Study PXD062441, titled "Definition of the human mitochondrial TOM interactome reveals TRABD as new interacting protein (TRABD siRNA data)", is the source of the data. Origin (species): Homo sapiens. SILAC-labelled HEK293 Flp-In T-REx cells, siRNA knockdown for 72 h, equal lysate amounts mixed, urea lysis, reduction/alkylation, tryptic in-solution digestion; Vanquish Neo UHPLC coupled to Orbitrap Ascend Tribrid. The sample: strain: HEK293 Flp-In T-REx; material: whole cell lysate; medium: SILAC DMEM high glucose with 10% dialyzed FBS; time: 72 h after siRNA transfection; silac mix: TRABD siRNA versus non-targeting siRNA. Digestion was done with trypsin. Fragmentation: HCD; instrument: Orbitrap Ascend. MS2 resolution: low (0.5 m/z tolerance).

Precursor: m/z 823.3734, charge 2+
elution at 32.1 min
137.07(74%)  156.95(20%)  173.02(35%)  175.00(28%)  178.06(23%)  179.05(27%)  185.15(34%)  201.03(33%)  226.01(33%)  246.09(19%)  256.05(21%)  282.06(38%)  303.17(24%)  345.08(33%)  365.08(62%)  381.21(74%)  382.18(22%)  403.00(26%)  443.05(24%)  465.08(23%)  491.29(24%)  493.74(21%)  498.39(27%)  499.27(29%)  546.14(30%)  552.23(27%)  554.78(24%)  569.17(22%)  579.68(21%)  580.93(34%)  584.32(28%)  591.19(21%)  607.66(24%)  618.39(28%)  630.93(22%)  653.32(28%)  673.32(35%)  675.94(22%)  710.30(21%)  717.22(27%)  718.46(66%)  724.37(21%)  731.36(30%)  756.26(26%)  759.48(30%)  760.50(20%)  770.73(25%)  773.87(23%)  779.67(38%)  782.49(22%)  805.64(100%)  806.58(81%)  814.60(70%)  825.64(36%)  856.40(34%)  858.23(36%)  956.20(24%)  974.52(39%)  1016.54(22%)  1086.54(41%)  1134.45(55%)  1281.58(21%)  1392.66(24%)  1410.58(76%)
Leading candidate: VK[Label:13C(6)15N(2)]EFC[Carbamidomethyl]ENLSADC[Carbamidomethyl]R[Label:13C(6)15N(4)] (prob. 99%)
PTMs: a heavy SILAC label on K2, carbamidomethylation on C5, carbamidomethylation on C12 and a heavy SILAC label on R13
Elemental formula: C54[13C]12H106N14[15N]6O24S2
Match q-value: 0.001
Protein match: Serine/threonine-protein phosphatase 2A 65 kDa regulatory subunit A alpha isoform (PPP2R1A, P30153)
Protein's organism: Homo sapiens
Measured neutral mass: 1644.732 Da
Labelled peaks: 185.15 y1; 345.08 y2; 618.39 y5; 731.36 y6; 974.52 y8; 1134.45 y9; 1281.58 y10; 1410.58 y11; 773.87 y12^2; 1392.66 y11-18; 814.60 parent-18^2